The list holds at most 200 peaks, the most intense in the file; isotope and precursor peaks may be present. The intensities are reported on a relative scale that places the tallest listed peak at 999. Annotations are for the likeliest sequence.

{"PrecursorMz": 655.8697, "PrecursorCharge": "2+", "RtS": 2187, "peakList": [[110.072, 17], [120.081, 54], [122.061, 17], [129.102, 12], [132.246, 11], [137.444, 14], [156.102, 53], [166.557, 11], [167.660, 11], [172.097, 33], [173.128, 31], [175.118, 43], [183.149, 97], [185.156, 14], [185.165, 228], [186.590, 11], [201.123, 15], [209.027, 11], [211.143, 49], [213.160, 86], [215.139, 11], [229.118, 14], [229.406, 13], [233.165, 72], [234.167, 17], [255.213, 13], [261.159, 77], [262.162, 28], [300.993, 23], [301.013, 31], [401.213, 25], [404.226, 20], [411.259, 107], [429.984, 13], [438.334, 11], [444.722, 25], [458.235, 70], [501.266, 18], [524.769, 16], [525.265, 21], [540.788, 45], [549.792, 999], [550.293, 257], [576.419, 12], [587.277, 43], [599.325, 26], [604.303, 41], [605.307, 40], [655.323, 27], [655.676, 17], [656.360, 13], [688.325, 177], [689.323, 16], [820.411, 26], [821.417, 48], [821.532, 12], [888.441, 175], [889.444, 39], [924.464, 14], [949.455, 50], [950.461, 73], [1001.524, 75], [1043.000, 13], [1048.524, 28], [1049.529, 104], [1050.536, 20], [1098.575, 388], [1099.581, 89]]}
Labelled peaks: 175.118 y1; 401.213 y3; 458.235 y4; 587.277 y5; 688.325 y6; 888.441 y7; 444.722 y7^2+; 1001.524 y8; 501.266 y8^2+; 1098.575 y9; 549.792 y9^2+; 599.325 y10^2+; 213.160 b2; 540.788 y9-18^2+; 185.165 a2; 183.149 int. PL-28; 211.143 int. PL; 411.259 int. PLK[+72.0211]; 550.293 y9^2+ isotope; 689.323 y6 isotope; 889.444 y7 isotope; 1099.581 y9 isotope
Top hit: IVPLK[+72.0211]TEGPER (good, 90%)
Molecular formula: C58H99N15O19; Explained intensity: 71%; Backbone bonds with an ion: 9 of 10; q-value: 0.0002; Neutral mass: 1309.725 Da

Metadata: The sample derives from Frankliniella sp. BIOUG14947-G11. The protein sample was treated with trypsin for digestion. Recorded with HCD fragmentation (instrument: Q Exactive HF).